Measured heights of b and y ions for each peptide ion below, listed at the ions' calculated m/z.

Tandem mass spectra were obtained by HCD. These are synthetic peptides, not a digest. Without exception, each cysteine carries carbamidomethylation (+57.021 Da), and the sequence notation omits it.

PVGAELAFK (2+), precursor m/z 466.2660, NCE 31
    147.113(37%) [y1]
    197.128(27%) [b2]
    254.150(7%) [b3]
    294.181(15%) [y2]
    325.187(4%) [b4]
    365.218(12%) [y3]
    454.230(5%) [b5]
    478.302(7%) [y4]
    567.314(6%) [b6]
    607.345(5%) [y5]
    638.351(4%) [b7]
    678.382(4%) [y6]
    735.404(100%) [y7]
    834.472(37%) [y8]

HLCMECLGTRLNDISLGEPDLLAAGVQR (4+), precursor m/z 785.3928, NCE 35
    175.119(30%) [y1]
    251.150(66%) [b2]
    303.178(7%) [y2]
    402.246(7%) [y3]
    411.181(5%) [b3]
    420.188(2%) [b10^3]
    459.267(45%) [y4]
    520.298(7%) [y10^2]
    530.305(61%) [y5]
    542.221(6%) [b4]
    601.342(100%) [y6]
    671.264(7%) [b5]
    686.320(2%) [b11^2]
    714.426(50%) [y7]
    743.342(6%) [b12^2]
    800.855(46%) [b13^2]
    827.510(22%) [y8]
    831.295(4%) [b6]
    857.397(19%) [b14^2]
    900.913(22%) [b15^2]
    942.537(13%) [y9]
    944.379(3%) [b7]
    957.455(6%) [b16^2]
    985.966(14%) [b17^2]
    1039.589(44%) [y10]
    1050.487(20%) [b18^2]
    1168.632(3%) [y11]
    1225.654(5%) [y12]

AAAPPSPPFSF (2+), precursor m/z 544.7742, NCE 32
    143.081(48%) [b2]
    166.086(83%) [y1]
    214.119(17%) [b3]
    253.118(43%) [y2]
    311.171(6%) [b4]
    495.256(10%) [b6]
    497.239(6%) [y4]
    594.292(100%) [y5]
    681.324(6%) [y6]
    836.430(10%) [b9]
    875.430(52%) [y8]
    923.462(11%) [b10]

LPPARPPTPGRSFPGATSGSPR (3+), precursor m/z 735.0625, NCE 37
    175.119(38%) [y1]
    211.144(18%) [b2]
    272.172(9%) [y2]
    535.335(15%) [b5]
    687.350(12%) [y14^2]
    786.400(14%) [y16^2]
    829.416(38%) [y9]
    834.926(100%) [y17^2]
    966.508(24%) [b20^2]
    976.485(23%) [y10]
    1063.517(14%) [y11]

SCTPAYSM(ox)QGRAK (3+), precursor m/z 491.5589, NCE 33
    147.113(2%) [y1]
    216.140(1%) [y4^2]
    218.150(2%) [y2]
    248.070(30%) [b2]
    280.169(1%) [y5^2]
    349.118(6%) [b3]
    353.687(2%) [y6^2]
    374.251(1%) [y3]
    397.203(7%) [y7^2]
    431.272(9%) [y4]
    478.735(17%) [y8^2]
    514.253(18%) [y9^2]
    559.331(12%) [y5]
    562.779(100%) [y10^2]
    613.303(35%) [y11^2]
    693.319(1%) [y12^2]
    706.366(5%) [y6]
    793.398(16%) [y7]
    956.462(13%) [y8]
    1027.499(9%) [y9]
    1124.552(1%) [y10]

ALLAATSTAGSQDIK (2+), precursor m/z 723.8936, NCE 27
    147.113(23%) [y1]
    185.128(100%) [b2]
    260.197(13%) [y2]
    298.213(82%) [b3]
    369.250(42%) [b4]
    375.224(10%) [y3]
    440.287(22%) [b5]
    503.282(5%) [y4]
    541.334(7%) [b6]
    590.314(13%) [y5]
    631.833(8%) [y13^2]
    647.336(46%) [y6]
    718.373(51%) [y7]
    819.421(42%) [y8]
    906.453(68%) [y9]
    1007.500(84%) [y10]
    1078.537(62%) [y11]
    1149.575(53%) [y12]
    1262.659(14%) [y13]

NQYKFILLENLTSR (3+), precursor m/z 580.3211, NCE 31
    175.119(8%) [y1]
    243.109(27%) [b2]
    262.151(13%) [y2]
    363.199(51%) [y3]
    397.713(4%) [b6^2]
    406.172(13%) [b3]
    416.730(2%) [y7^2]
    454.255(5%) [b7^2]
    476.283(26%) [y4]
    510.797(2%) [b8^2]
    534.267(5%) [b4]
    590.326(93%) [y5]
    667.396(2%) [y11^2]
    681.336(25%) [b5]
    719.368(100%) [y6]
    748.927(4%) [y12^2]
    794.420(47%) [b6]
    832.452(63%) [y7]
    907.504(41%) [b7]
    945.536(21%) [y8]
    1020.588(7%) [b8]
    1058.620(4%) [y9]
    1149.630(1%) [b9]
    1205.689(7%) [y10]

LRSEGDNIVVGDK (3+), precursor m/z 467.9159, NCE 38
    147.113(36%) [y1]
    262.140(26%) [y2]
    270.192(8%) [b2]
    319.161(76%) [y3]
    329.661(5%) [b6^2]
    357.224(4%) [b3]
    386.683(1%) [b7^2]
    418.230(74%) [y4]
    443.225(2%) [b8^2]
    486.267(16%) [b4]
    517.298(56%) [y5]
    543.289(12%) [b5]
    630.382(3%) [y6]
    658.315(81%) [b6]
    772.358(100%) [b7]
    885.442(8%) [b8]

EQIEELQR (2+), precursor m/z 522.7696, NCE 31
    175.119(16%) [y1]
    258.108(24%) [b2]
    303.178(16%) [y2]
    371.193(2%) [b3]
    394.219(2%) [y6^2]
    416.262(29%) [y3]
    500.235(1%) [b4]
    545.304(54%) [y4]
    674.347(100%) [y5]
    787.431(82%) [y6]